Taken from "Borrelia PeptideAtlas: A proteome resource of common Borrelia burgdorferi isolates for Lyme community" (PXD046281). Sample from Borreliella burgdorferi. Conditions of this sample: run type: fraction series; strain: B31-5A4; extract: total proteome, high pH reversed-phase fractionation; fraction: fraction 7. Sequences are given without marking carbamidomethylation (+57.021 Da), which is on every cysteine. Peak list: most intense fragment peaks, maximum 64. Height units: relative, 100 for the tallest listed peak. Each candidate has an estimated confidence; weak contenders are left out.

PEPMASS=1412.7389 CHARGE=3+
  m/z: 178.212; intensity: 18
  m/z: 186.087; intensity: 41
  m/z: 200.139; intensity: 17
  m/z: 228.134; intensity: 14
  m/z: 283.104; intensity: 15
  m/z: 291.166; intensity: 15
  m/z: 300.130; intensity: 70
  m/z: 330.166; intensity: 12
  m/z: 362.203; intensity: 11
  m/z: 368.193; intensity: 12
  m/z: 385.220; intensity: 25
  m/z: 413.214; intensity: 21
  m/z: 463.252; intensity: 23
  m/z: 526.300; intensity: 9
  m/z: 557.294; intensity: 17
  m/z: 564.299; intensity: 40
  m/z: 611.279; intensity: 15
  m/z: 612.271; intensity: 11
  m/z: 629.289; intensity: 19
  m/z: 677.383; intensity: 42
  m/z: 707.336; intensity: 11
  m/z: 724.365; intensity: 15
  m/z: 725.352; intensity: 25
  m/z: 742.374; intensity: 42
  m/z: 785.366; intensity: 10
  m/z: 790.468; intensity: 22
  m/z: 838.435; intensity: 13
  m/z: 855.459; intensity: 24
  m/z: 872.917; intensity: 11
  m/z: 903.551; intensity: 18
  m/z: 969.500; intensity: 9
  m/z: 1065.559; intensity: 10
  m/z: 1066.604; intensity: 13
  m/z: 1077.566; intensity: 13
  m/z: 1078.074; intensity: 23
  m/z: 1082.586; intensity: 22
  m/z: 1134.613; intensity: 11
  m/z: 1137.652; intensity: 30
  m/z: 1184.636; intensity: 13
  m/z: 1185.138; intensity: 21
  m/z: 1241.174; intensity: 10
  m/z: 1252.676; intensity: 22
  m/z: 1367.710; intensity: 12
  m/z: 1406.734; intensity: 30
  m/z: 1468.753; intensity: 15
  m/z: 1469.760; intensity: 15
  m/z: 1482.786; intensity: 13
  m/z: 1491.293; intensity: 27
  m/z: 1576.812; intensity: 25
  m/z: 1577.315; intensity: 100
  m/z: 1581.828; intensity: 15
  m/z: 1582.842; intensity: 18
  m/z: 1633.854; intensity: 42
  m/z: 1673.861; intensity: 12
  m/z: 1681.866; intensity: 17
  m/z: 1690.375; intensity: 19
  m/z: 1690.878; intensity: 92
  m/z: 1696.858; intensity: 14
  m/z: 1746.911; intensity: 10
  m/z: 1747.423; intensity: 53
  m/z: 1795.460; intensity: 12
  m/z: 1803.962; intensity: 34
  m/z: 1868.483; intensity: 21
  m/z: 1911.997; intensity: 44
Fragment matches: 186.087 [b2], 200.139 [internal NI-28], 228.134 [internal NI], 283.104 [b3-17], 291.166 [y3], 300.130 [b3], 330.166 [internal ISE], 362.203 [y4], 385.220 [a4], 413.214 [b4], 463.252 [y5], 564.299 [y6], 611.279 [b6-18], 612.271 [b6-18+i], 629.289 [b6], 677.383 [y7], 724.365 [b7-18], 725.352 [b7-17], 742.374 [b7], 790.468 [y8], 838.435 [b8-17], 855.459 [b8], 903.551 [y9], 969.500 [b9], 1065.559 [b10-17], 1077.566 [y20^2], 1078.074 [y20^2+i], 1082.586 [b10], 1137.652 [y11], 1184.636 [y22^2], 1185.138 [y22^2+i], 1241.174 [y23^2], 1252.676 [y12], 1367.710 [y13], 1406.734 [p-17^3], 1468.753 [y14], 1469.760 [y14+i], 1491.293 [y27^2], 1577.315 [y29^2], 1581.828 [y15], 1582.842 [y15+i], 1633.854 [y30^2], 1681.866 [y31-18^2], 1690.878 [y31^2], 1696.858 [y16], 1747.423 [y32^2], 1803.962 [y33^2], 1868.483 [y34^2], 1911.997 [y18]
Likeliest peptide: GQNISELINLGDQ[Deamidated]EEILTIKNSKDLTDDAYLLLTTASGK isolated at M+1, 0.45 or GQNISELINLGDQEEILTIKN[Deamidated]SKDLTDDAYLLLTTASGK isolated at M+1, 0.40
Observed mass: 4235.195 Da (M+1 peak)